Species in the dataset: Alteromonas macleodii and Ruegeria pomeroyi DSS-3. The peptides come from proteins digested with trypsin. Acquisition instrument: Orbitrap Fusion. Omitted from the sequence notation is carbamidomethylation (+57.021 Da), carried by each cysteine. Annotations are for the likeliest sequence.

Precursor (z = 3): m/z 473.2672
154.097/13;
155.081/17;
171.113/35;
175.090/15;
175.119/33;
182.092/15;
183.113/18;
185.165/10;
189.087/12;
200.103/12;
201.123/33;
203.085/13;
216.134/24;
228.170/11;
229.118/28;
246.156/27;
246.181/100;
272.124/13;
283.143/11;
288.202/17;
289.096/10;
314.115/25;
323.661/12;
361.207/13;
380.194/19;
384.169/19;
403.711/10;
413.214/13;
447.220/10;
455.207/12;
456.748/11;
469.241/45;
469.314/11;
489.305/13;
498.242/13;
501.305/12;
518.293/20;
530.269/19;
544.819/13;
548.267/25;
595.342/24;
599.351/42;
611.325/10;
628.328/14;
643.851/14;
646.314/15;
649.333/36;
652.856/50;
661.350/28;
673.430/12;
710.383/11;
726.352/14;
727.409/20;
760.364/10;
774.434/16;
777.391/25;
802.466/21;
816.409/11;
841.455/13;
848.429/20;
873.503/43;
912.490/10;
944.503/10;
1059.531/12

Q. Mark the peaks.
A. 201.123: a2 | 228.170: y2-18 | 229.118: b2 | 246.181: y2 | 272.124: AEA internal | 361.207: y3 | 489.305: y4 | 501.305: y9^2+ | 544.819: y10^2+ | 595.342: y11^2+ | 643.851: y12-18^2+ | 652.856: y12^2+ | 673.430: y6 | 802.466: y7 | 816.409: b8 | 873.503: y8

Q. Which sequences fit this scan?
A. IDTSKAEALKDVK
ID confidence: high, 99%
Other possibilities: none close
Apparently also in the isolation window: VAILTGGGEK (2+, m/z 472.77): 171.113: b2 | 447.220: y5 | 548.267: y6 | 661.350: y7 | 774.434: y8